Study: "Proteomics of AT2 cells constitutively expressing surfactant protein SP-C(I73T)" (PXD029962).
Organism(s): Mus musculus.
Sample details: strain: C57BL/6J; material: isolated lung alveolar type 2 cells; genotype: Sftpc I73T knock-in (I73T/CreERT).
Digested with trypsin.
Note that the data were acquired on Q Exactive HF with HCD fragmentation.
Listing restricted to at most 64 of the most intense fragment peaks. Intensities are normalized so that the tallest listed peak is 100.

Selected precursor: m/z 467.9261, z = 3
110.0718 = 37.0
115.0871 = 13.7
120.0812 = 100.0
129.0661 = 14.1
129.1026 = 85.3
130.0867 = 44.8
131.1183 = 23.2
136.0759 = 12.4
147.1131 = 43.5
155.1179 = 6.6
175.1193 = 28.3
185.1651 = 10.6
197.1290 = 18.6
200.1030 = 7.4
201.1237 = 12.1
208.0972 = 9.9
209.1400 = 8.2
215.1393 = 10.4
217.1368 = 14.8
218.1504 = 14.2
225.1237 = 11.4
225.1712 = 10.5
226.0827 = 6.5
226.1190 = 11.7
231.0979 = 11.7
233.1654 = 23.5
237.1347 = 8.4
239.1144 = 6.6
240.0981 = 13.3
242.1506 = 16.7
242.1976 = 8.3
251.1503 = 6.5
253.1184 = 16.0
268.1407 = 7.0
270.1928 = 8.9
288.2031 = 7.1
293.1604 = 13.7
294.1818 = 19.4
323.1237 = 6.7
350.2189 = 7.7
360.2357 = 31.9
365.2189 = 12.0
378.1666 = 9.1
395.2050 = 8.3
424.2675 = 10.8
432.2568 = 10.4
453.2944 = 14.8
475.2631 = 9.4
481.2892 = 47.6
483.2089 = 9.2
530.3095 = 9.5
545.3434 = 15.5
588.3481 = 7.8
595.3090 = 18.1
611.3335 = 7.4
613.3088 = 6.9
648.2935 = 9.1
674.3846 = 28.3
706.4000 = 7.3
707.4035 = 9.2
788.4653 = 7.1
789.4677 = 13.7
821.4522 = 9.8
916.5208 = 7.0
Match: LQQQFNLHVFK - confident
Monoisotopic mass: 1400.7565 Da
Precursor mass error: +0.0 ppm
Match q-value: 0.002
Organism: Mus musculus
Order not fixed by the main ion series: L1-Q2, Q3-L7
Fragment matches:
imm H	110.0718
imm F	120.0812
y_1-18	129.1026
y_1-17	130.0867
y_1	147.1131
y_3^2	197.1290
b_2-17	225.1237
b_2	242.1506
y_2	294.1818
int. LHV	350.2189
y_4	530.3095